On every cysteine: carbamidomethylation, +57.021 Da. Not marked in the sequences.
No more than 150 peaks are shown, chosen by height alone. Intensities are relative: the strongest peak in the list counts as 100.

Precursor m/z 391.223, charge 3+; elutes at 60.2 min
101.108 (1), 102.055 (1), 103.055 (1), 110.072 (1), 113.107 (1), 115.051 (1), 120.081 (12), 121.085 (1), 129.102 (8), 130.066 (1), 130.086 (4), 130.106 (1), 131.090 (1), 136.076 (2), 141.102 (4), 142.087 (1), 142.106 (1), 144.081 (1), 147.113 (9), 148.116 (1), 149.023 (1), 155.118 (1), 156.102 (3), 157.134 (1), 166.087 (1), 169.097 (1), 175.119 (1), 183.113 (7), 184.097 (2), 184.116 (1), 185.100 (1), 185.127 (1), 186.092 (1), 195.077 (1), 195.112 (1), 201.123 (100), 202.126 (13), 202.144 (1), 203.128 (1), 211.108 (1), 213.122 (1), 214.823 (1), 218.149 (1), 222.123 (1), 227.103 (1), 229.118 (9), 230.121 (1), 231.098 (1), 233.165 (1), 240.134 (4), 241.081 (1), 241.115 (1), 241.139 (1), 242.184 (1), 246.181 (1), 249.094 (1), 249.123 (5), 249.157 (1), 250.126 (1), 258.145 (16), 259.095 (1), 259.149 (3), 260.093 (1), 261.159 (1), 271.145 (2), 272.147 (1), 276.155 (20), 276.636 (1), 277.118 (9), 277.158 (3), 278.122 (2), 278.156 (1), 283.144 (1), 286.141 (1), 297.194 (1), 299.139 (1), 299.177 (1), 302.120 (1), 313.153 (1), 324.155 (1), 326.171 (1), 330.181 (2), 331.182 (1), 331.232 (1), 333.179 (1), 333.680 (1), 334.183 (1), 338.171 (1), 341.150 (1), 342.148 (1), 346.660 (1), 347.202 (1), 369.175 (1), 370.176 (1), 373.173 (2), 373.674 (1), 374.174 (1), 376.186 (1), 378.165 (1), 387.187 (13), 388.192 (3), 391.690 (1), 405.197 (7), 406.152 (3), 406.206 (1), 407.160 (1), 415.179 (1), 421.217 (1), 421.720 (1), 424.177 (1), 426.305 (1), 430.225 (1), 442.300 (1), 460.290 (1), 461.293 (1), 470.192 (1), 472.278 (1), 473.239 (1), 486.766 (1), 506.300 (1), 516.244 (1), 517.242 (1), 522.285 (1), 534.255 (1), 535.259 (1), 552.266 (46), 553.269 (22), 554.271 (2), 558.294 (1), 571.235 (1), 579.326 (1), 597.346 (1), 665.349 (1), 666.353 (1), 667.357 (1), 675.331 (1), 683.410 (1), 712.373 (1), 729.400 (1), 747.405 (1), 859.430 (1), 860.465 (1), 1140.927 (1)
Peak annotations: none
Ranking: unassigned
Observed mass: 1170.647 Da

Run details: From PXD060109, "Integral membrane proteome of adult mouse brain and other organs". The material is from Mus musculus. Conditions of this sample: genotype: wild type; material: forebrain; extract: integral membrane fraction (carbonate-extracted); time: adult. Proteins were digested with trypsin.